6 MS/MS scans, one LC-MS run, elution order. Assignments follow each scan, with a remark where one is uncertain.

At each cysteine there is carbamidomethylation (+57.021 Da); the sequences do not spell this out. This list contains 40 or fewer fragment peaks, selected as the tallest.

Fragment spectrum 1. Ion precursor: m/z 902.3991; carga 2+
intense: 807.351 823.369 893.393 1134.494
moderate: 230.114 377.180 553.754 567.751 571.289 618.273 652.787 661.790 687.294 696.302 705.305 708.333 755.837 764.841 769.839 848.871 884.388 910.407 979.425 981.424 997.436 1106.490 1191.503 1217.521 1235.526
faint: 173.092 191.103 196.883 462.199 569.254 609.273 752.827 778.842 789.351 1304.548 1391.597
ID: ALDDRHDSSHTSSFGTA
Confidence: 99%
Calculated mass: 1802.7820 Da; Bonds covered: 12 of 16; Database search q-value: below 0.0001; Termini: one end was not made by the enzyme
Fragment matches: 173.092 is y2-H2O, 191.103 is y2, 230.114 is y3-H2O, 377.180 is y4-H2O, 567.751 is b10 2+, 569.254 is y6, 571.289 is b5, 609.273 is b11-H2O 2+, 618.273 is b11 2+, 652.787 is b12-H2O 2+, 661.790 is b12 2+, 696.302 is b13-H2O 2+, 705.305 is b13 2+, 708.333 is b6, 752.827 is y14 2+, 769.839 is b14-H2O 2+, 778.842 is b14 2+, 789.351 is y8-H2O, 807.351 is y8, 823.369 is b7, 848.871 is b16-H2O 2+, 893.393 is p-H2O 2+, 910.407 is b8, 979.425 is b9-H2O, 981.424 is y10, 997.436 is b9, 1106.490 is a10, 1134.494 is b10, 1217.521 is b11-H2O, 1235.526 is b11, 1304.548 is b12-H2O, 1391.597 is b13-H2O

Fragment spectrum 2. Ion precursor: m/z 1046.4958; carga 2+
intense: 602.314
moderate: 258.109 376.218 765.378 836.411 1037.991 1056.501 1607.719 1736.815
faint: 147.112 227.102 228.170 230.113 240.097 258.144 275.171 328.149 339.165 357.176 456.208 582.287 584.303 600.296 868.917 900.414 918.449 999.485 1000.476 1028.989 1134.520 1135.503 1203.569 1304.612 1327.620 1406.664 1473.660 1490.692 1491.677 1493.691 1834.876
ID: EQVKDSTTFGYAYPETQK
Confidence: 99%
Calculated mass: 2090.9797 Da; Bonds covered: 14 of 17; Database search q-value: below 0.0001; Termini: one end was not made by the enzyme
Fragment matches: 147.112 is y1, 227.102 is int(PE), 228.170 is int(VK), 230.113 is a2, 240.097 is b2-H2O, 258.109 is b2, 258.144 is y2-NH3, 275.171 is y2, 328.149 is int(PET), 339.165 is b3-H2O, 357.176 is b3, 376.218 is y3, 456.208 is int(PETQ), 582.287 is b5-H2O, 584.303 is y5-H2O, 600.296 is b5, 602.314 is y5, 765.378 is y6, 836.411 is y7, 900.414 is b16-H2O 2+, 999.485 is y8, 1037.991 is p-NH3 2+, 1056.501 is y9, 1203.569 is y10, 1304.612 is y11, 1327.620 is b12, 1473.660 is b13-NH3, 1490.692 is b13, 1607.719 is y14, 1834.876 is y16

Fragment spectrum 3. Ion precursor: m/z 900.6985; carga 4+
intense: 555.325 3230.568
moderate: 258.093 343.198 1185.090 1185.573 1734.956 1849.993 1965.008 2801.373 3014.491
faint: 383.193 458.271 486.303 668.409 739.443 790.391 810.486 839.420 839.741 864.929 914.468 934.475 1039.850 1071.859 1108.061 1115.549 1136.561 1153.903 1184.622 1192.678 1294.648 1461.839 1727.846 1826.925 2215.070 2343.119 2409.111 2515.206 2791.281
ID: AADINTNVTLDKESYDN[Deamidated]SADRIPGLDAALPPVSR
Confidence: 35%
Fragment matches: 383.193 is int(PGLD), 458.271 is y4, 555.325 is y5, 668.409 is y6, 739.443 is y7, 810.486 is y8, 934.475 is y26 3+, 1108.061 is y21 2+, 1192.678 is y12, 1461.839 is y14, 1734.956 is y17, 1849.993 is y18, 1965.008 is y19, 2215.070 is y21, 2801.373 is y26, 3014.491 is y28

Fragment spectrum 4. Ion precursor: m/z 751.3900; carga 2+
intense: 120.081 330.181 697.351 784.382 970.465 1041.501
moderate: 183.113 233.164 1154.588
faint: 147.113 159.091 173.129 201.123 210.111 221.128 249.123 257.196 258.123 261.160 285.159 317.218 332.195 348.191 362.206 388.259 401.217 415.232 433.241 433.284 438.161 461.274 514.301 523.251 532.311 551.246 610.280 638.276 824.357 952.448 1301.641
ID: VTFIAWSPD[Dehydrated]DAGIK
Confidence: 45%
Runners-up: VTFIAWSPDD[Dehydrated]AGIK, probability 45%
Fragment matches, assuming the first: 120.081 is Imm-F, 147.113 is y1, 159.091 is Imm-W, 173.129 is a2, 183.113 is b2-H2O, 201.123 is b2, 221.128 is int(TF-CO), 233.164 is int(FI-CO), 249.123 is int(TF), 258.123 is int(AW), 261.160 is int(FI), 317.218 is y3, 330.181 is b3-H2O, 332.195 is int(FIA), 348.191 is b3, 362.206 is int(TFI), 388.259 is y4, 433.241 is int(TFIA), 438.161 is int(PD[Dehydrated]DAG), 461.274 is b4, 514.301 is b5-H2O, 532.311 is b5, 551.246 is int(PD[Dehydrated]DAGI), 697.351 is y7, 784.382 is y8, 952.448 is y9-H2O, 970.465 is y9, 1041.501 is y10, 1154.588 is y11, 1301.641 is y12

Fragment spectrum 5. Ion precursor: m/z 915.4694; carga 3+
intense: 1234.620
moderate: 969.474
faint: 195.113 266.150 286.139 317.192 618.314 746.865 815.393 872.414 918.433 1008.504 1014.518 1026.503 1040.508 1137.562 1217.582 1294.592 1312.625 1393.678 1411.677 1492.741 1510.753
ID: GLDLN[Deamidated]SAGPSIGTAGVVPPAPGPQASDAAR
Confidence: 80%
Fragment matches: 195.113 is int(PP), 266.150 is int(PPA), 286.139 is b3, 317.192 is y3, 815.393 is y8, 872.414 is y9, 969.474 is y10, 1008.504 is b11-H2O, 1026.503 is b11, 1040.508 is y11, 1137.562 is y12, 1217.582 is y13-NH3, 1234.620 is y13, 1312.625 is b15, 1393.678 is b16-H2O, 1492.741 is b17-H2O, 1510.753 is b17

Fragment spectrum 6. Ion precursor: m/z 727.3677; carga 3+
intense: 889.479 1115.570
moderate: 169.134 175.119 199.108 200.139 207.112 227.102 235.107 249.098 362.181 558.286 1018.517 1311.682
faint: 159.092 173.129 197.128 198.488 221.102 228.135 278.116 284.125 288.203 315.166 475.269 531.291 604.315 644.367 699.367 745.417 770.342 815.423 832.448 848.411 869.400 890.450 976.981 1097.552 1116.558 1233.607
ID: AYLDSYGVPVPQ[Deamidated]GSTLNELR
Confidence: 99%
Calculated mass: 2179.0797 Da; Bonds covered: 12 of 19; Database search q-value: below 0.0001
Fragment matches: 169.134 is int(VP-CO), 175.119 is y1, 197.128 is int(VP), 199.108 is int(PQ[Deamidated]-CO), 200.139 is int(LN-CO), 207.112 is a2, 227.102 is int(PQ[Deamidated]), 228.135 is int(LN), 235.107 is b2, 284.125 is int(PQ[Deamidated]G), 288.203 is y2, 531.291 is y4, 558.286 is y10 2+, 644.367 is y5, 745.417 is y6, 770.342 is b7, 815.423 is y7-NH3, 832.448 is y7, 869.400 is b8, 889.479 is y8, 1018.517 is y9, 1097.552 is y10-H2O, 1115.570 is y10, 1311.682 is y12

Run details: Derived from Sordaria macrospora. Conditions of this sample: strain: R19027 (wild type); genotype: wild type; genome: PRJNA391581; material: mycelium; time: 7 days; medium: BMM liquid medium; method: trypsin digestion, pH 8. Peptides were generated by digestion with trypsin.